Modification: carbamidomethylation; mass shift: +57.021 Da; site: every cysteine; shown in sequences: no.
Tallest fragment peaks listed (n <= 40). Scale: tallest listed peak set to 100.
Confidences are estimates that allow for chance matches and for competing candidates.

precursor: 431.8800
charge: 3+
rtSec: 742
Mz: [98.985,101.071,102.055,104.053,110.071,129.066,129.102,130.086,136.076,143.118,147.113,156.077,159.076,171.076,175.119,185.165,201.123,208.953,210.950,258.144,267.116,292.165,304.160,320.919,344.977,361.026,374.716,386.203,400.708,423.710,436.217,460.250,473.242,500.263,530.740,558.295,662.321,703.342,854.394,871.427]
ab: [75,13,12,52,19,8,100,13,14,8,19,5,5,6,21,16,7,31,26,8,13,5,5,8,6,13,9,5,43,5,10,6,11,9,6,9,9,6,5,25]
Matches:
- MYKPANENAQK 99%
PTMs: none | Chemical formula: C55H88N16O18S | Share of listed intensity explained: 46% | Backbone bonds with an ion: 5 of 10 | Protein: Protein phosphatase methylesterase 1 (GL50803_0016180, A0A644F4K3) | Residues: 140-150 | Cleavage: one end was not made by the enzyme | Order taken from the database: M1-Y2, P4-A5, N6-E7, N8-Q10
Assigned peaks: 101.071 -> Imm-Q | 102.055 -> Imm-E | 104.053 -> Imm-M | 129.102 -> y1-H2O+ | 130.086 -> y1-NH3+ | 136.076 -> Imm-Y | 147.113 -> y1+ | 258.144 -> y2-NH3+ | 267.116 -> a2+ | 436.217 -> y8++ | 460.250 -> y4+ | 500.263 -> y9++ | 703.342 -> y6+ | 854.394 -> y8-NH3+ | 871.427 -> y8+

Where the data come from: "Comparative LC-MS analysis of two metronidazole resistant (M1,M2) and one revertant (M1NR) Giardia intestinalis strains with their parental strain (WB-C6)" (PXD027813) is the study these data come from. The specimen is from Giardia lamblia ATCC 50803. Conditions of this sample: material: trophozoite cells; medium: TYI-S-33; strain: WB-C6; genotype: parental, metronidazole sensitive. Digested with trypsin. Acquisition details: instrument Q Exactive Plus, fragmentation HCD.